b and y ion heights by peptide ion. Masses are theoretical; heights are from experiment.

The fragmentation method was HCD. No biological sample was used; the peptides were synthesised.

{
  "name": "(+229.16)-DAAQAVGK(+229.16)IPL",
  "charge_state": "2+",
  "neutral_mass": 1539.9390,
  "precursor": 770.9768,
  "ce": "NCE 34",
  "mz": [229.155,345.197,416.234,487.271,600.361,615.330,656.903,686.367,699.497,705.429,756.518,785.435,842.457,855.586,926.624,1054.682,1125.719,1196.756,1199.715,1312.799],
  "intensity": [110,160,110,120,999,160,799,170,20,20,100,120,40,40,40,10,10,10,20,10],
  "ann": ["y2","b1","b2","b3","b8++","b4","b9++","b5","y4","b10++","y5","b6","b7","y6","y7","y8","y9","y10","b8","b9"]
}

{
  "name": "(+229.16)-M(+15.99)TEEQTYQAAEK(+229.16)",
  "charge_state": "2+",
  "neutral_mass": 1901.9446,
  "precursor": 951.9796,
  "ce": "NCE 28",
  "mz": [376.276,377.206,478.253,505.318,576.355,607.296,647.393,736.339,775.451,864.397,938.514,965.445,1039.562,1128.508,1167.621,1256.567,1296.663,1398.641,1425.706,1526.754],
  "intensity": [999,400,120,480,519,270,500,330,350,200,380,190,270,110,230,130,200,40,130,100],
  "ann": ["y1","b1","b2","y2","y3","b3","y4","b4","y5","b5","y6","b6","y7","b7","y8","b8","y9","b10","y10","y11"]
}

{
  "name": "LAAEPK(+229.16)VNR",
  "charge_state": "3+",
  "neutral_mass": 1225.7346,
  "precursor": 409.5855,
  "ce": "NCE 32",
  "mz": [175.119,185.128,256.166,289.162,373.248,388.230,421.774,486.295,521.814,557.333,842.541],
  "intensity": [250,230,40,20,40,30,829,130,999,799,70],
  "ann": ["y1","b2","b3","y2","y4++","y3","y5++","y6++","y7++","y8++","y5"]
}

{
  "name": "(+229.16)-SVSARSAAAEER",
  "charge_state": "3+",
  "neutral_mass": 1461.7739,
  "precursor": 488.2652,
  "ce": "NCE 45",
  "mz": [175.119,288.143,304.162,317.202,365.724,367.177,409.240,416.271,433.204,444.759,480.277,503.303,504.241,515.796,524.263,573.797,574.340,575.278,580.317,644.838,646.315,733.348],
  "intensity": [999,20,789,190,120,20,30,240,60,60,190,350,180,180,40,40,160,260,210,90,260,390],
  "ann": ["y1","y5++","y2","b1","b5++","y7++","b6++","b2","y3","b7++","b8++","b3","y4","b9++","y10++","y11++","b4","y5","b10++","b11++","y6","y7"]
}

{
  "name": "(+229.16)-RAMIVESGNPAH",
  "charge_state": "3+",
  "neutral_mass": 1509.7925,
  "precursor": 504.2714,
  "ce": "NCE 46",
  "mz": [156.077,193.639,227.114,229.158,294.678,324.167,351.220,386.271,400.754,457.308,465.276,508.792,537.302,588.349,594.324,701.433,800.501,929.544,1016.576,1073.598,1187.640],
  "intensity": [999,30,60,30,80,40,120,40,150,10,300,200,230,60,190,90,40,60,20,80,80],
  "ann": ["y1","b1++","y2","b2++","b3++","y3","b4++","b1","b5++","b2","b6++","b7++","b8++","b3","b9++","b4","b5","b6","b7","b8","b9"]
}

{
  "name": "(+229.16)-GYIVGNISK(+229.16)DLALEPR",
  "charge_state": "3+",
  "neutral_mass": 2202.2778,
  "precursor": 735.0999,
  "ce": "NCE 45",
  "mz": [175.119,272.172,287.192,401.214,450.255,514.298,563.339,585.336,662.407,698.420,719.429,753.440,771.446,809.982,813.446,833.472,845.501,946.556,1033.588,1257.736,1541.885],
  "intensity": [509,999,380,20,519,30,380,50,180,320,140,240,20,60,50,220,60,70,40,20,20],
  "ann": ["y1","y2","b1","y3","b2","y4","b3","y5","b4","y6","b5","b10++","y12++","b11++","y7","b6","b12++","b7","b8","y9","y12"]
}

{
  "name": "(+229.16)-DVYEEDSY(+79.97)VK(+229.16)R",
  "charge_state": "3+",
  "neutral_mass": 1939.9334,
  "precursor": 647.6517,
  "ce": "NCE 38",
  "mz": [175.119,266.692,316.226,345.197,437.741,444.266,481.257,532.377,538.771,603.292,607.329,631.445,667.813,736.371,749.345,798.879,865.414,883.918,961.507,980.441,1067.473,1076.534,1205.577],
  "intensity": [260,60,40,290,30,200,999,20,150,100,210,10,30,200,90,150,100,150,20,290,30,10,10],
  "ann": ["y1","y2++","y3++","b1","y4++","b2","y5++","y2","y6++","y7++","b3","y3","y8++","b4","y9++","y10++","b5","b10++","y5","b6","b7","y6","y7"]
}

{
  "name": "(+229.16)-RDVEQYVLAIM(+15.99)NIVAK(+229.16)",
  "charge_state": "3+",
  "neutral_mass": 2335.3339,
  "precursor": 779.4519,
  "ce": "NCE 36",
  "mz": [251.153,365.208,376.276,386.271,429.238,447.313,501.298,510.769,546.381,560.303,600.367,616.845,652.364,659.465,708.906,729.409,773.508,782.424,839.445,895.987,920.544,1020.531,1033.628,1104.665,1119.600,1232.684,1303.721,1416.805],
  "intensity": [25,37,437,25,137,687,50,362,999,649,12,749,949,200,237,62,312,162,212,50,100,150,37,50,200,162,250,75],
  "ann": ["b2++","b4++","y1","b1","b5++","y2","b2","b6++","y3","b7++","b3","b8++","b9++","y4","b10++","b4","y5","b11++","b12++","b13++","y6","b6","y7","y8","b7","b8","b9","b10"]
}

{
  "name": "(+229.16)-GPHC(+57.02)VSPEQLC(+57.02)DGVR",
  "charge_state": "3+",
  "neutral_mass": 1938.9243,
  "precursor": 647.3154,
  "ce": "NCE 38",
  "mz": [175.119,261.155,287.192,331.209,341.171,384.244,390.705,434.221,446.236,482.747,521.303,537.256,606.266,681.334,719.350,780.402,847.409,867.434,976.452,1073.504,1093.530,1160.536],
  "intensity": [320,450,240,909,759,200,70,140,90,40,999,50,160,130,130,100,150,80,100,240,30,130],
  "ann": ["y1","b3++","b1","y3","b4++","b2","b5++","b6++","y4","b7++","b3","y9++","y5","b4","y6","b5","y7","b6","y8","y9","b8","y10"]
}

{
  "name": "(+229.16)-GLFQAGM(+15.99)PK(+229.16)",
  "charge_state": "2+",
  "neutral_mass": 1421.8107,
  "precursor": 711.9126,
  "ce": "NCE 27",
  "mz": [287.192,376.276,400.276,473.328,547.344,620.364,675.403,677.385,746.440,748.422,803.461,876.481,950.497],
  "intensity": [180,70,440,999,350,80,460,320,350,280,190,130,300],
  "ann": ["b1","y1","b2","y2","b3","y3","b4","y4","b5","y5","b6","y6","b7"]
}